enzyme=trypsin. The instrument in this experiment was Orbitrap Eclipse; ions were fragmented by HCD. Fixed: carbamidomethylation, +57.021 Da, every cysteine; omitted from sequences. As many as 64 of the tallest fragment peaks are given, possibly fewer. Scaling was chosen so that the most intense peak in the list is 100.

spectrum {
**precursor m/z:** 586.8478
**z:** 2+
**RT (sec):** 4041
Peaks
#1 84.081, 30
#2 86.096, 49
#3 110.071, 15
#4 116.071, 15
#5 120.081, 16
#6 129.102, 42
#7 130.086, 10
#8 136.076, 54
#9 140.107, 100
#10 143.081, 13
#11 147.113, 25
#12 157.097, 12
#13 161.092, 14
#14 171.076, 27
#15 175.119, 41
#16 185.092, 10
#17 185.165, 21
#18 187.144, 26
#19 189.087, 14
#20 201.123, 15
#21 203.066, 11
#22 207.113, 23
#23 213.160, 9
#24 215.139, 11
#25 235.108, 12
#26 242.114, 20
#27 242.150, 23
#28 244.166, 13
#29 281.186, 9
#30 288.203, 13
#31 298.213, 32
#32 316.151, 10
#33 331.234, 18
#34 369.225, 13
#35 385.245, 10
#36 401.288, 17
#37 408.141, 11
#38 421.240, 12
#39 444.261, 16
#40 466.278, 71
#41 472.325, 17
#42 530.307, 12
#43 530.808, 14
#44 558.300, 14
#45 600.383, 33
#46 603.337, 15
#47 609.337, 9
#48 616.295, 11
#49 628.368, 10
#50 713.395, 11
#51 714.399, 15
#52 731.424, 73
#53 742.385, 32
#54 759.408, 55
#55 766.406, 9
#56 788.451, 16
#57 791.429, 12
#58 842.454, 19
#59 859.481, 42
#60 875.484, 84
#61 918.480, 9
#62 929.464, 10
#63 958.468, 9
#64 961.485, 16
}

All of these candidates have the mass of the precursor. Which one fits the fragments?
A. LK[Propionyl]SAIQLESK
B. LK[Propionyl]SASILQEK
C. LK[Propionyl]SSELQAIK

Which one? C, LK[Propionyl]SSELQAIK. The counts of b and y ions that match are 6 for A, 6 for B and 9 for C.

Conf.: 90%
Labelled peaks: y1 +K (147.113); y3 +AI (331.234); y7 (788.451); y8 +S (875.484); y9^2 +K[Propionyl] (530.307); b2 +LK[Propionyl] (298.213); b3 +S (385.245); b6 +SEL (714.399); b7 +Q (842.454); y1-H2O (129.102); y1-NH3 (130.086); b2-NH3 (281.186); imm K-NH3 (84.081); imm L/I (86.096); y9^2 isotope (530.808)